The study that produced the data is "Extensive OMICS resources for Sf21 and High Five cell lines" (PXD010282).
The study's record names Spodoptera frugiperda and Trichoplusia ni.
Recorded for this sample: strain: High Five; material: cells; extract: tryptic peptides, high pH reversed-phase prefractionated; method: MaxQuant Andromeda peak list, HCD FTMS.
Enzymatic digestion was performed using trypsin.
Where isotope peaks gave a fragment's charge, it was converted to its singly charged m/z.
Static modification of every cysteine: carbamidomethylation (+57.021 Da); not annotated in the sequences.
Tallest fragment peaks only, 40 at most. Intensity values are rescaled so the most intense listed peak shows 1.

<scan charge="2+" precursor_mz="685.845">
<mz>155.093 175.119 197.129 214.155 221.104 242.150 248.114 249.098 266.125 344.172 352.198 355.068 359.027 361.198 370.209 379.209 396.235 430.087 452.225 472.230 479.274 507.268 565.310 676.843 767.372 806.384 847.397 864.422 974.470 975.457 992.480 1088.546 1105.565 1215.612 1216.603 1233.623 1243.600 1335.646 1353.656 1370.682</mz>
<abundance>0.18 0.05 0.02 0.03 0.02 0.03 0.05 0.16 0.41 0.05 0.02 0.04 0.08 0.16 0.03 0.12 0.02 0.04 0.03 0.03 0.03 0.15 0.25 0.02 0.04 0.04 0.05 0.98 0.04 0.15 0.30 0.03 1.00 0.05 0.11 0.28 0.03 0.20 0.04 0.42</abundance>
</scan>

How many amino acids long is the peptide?
Its length is 11 residues.

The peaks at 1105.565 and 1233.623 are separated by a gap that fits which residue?
Gap 128.058: glutamine (Q), residue mass 128.059.

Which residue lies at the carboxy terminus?
R (arginine).

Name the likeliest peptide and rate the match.
HQLQPSDINYR 0.99

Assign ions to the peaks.
1105.565 (y_9), 864.422 (y_7), 1370.682 (precursor), 266.125 (b_2), 992.480 (y_8), 1233.623 (y_10), 565.310 (y_4), 249.098 (b_2-NH3), 361.198 (b_3-H2O), 975.457 (y_8-NH3), 507.268 (b_4), 379.209 (b_3), 1216.603 (y_10-NH3), 847.397 (y_7-NH3), 1215.612 (y_10-H2O), 248.114 (b_2-H2O), 175.119 (y_1), 974.470 (y_8-H2O), 767.372 (y_6), 806.384 (b_7), 1088.546 (y_9-NH3), 452.225 (y_3), 370.209 (QLQ internal), 242.150 (QL internal), 214.155 (QL-CO internal), 479.274 (a_4), 676.843 (precursor-H2O²⁺)

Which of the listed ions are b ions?
b2, b3, b4 and b7.

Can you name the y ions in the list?
y1, y3, y4, y6, y7, y8, y9 and y10.

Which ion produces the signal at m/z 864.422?
Ion y_7 is the peak at m/z 864.422: the last 7 residues (PSDINYR), charge 1+.

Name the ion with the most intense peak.
It is y_9 at m/z 1105.565: the last 9 residues (LQPSDINYR), charge 1+.